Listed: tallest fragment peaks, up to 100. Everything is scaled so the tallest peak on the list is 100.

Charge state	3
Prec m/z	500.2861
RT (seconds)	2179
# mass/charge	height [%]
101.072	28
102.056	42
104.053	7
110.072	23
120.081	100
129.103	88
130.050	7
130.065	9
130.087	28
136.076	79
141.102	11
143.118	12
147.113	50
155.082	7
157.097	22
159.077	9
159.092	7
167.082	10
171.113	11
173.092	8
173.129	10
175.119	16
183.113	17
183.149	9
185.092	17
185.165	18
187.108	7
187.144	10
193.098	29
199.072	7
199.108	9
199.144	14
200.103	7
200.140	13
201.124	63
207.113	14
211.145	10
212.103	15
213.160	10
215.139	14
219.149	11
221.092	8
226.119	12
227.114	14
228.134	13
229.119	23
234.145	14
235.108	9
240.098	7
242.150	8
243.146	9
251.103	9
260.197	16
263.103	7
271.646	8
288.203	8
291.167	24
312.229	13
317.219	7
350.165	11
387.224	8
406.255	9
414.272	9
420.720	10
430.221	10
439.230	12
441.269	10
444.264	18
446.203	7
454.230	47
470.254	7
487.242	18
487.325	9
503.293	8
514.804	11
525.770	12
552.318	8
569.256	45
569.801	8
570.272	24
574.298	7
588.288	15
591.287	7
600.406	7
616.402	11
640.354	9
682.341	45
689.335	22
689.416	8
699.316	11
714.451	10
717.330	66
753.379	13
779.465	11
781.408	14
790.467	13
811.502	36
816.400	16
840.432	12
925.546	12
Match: PSFNKNPNINILK
Certainty: 99%
Modifications: none; Formula: C68H111N19O19; Matched intensity: 26%; Protein match: Synaptophysin-like (LOC116301432, A0A6P8IHP7); Stretches of unproven order: P1-S2, F3-N4
Identified fragments:
  147.11 y1
  260.20 y2
  187.14 y3(2+)
  487.33 y4
  600.41 y5
  714.45 y6
  811.50 y7
  406.26 y7(2+)
  925.55 y8
  185.09 b2
  446.20 b4
  574.30 b5
  129.10 y1-18
  130.09 y1-17
  167.08 b2-18
  157.10 a2
  439.23 NPNI internal
  552.32 PNINI internal
  120.08 immonium F

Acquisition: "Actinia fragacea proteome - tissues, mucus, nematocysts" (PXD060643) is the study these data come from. The sample was prepared from Actinia fragacea. Conditions of this sample: extract: SDT buffer protein extract, trypsin digest. Protein digestion was performed with trypsin. Peptides were fragmented with HCD and the spectra were recorded on Q Exactive HF.